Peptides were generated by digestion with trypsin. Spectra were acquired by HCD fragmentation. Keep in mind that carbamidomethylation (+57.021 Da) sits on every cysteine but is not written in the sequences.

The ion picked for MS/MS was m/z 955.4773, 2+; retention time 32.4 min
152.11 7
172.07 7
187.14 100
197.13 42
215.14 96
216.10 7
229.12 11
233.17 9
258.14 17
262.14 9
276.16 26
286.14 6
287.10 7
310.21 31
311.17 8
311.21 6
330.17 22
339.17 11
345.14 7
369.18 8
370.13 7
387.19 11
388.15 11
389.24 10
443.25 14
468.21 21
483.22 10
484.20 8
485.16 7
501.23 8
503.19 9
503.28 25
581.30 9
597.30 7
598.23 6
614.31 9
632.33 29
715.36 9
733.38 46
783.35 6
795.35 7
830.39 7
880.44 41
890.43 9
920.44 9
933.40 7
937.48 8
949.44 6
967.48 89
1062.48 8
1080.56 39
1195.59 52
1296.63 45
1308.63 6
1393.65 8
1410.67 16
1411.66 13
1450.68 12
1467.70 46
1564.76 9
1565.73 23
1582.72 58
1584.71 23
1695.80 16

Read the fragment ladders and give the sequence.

The 2+ precursor at m/z 955.4773 corresponds to a neutral mass of 1908.940 Da.

The y-ion series, read from the C-terminus, with a start of 19.018 (water plus a proton):
y2 276.16: +257.14 = possibly E + K, or R + T (order not shown)
y3 389.24: +113.08 = L/I
y4 503.28: +114.04 = N
y5 632.33: +129.05 = E
y6 733.38: +101.05 = T
y7 880.44: +147.06 = F
y8 967.48: +87.04 = S
y9 1080.56: +113.08 = L/I
y10 1195.59: +115.03 = D
y11 1296.63: +101.04 = T
y12 1410.67: +114.04 = N
y13 1467.70: +57.03 = G
y14 1582.72: +115.02 = D
y15 1695.80: +113.08 = L/I
Delta (MH+ - last y): 214.15 = possibly L/I + T (order not shown)

b series, N-terminal residue first, counted from a proton (1.007):
b2 215.14: +214.13 = possibly L/I + T (order not shown)
b4 443.25: +228.11 = possibly D + L/I, or E + V, or M + P (order not shown)
b6 614.31: +171.06 = possibly G + N (order not shown)
b7 715.36: +101.05 = T
b8 830.39: +115.03 = D

Reading, N- to C-terminus: [gap 214.13]LDGNTDLSFTENL[gap 257.14] (unresolved stretches are given as masses). Each L may be isoleucine.

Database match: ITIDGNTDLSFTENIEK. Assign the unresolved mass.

The gap of 214.13 is IT, calculated 214.132.
The gap of 257.14 is EK, calculated 257.138.
Peptide mass: 1908.932 Da (calculated).

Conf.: confident
Peak assignments: 172.07 int(GN) | 187.14 a2 | 197.13 b2-H2O | 215.14 b2 | 216.10 int(NT) | 229.12 int(ID) | 258.14 y2-H2O | 276.16 y2 | 286.14 int(IDG) | 287.10 int(DGN) | 310.21 b3-H2O | 330.17 int(TID) | 387.19 int(TIDG) | 388.15 int(DGNT) | 389.24 y3 | 443.25 b4 | 503.28 y4 | 597.30 b6-NH3 | 614.31 b6 | 632.33 y5 | 715.36 b7 | 733.38 y6 | 783.35 y14-NH3(2+) | 830.39 b8 | 880.44 y7 | 890.43 y16-NH3(2+) | 967.48 y8 | 1080.56 y9 | 1195.59 y10 | 1296.63 y11 | 1393.65 y12-NH3 | 1410.67 y12 | 1450.68 y13-NH3 | 1467.70 y13 | 1582.72 y14 | 1695.80 y15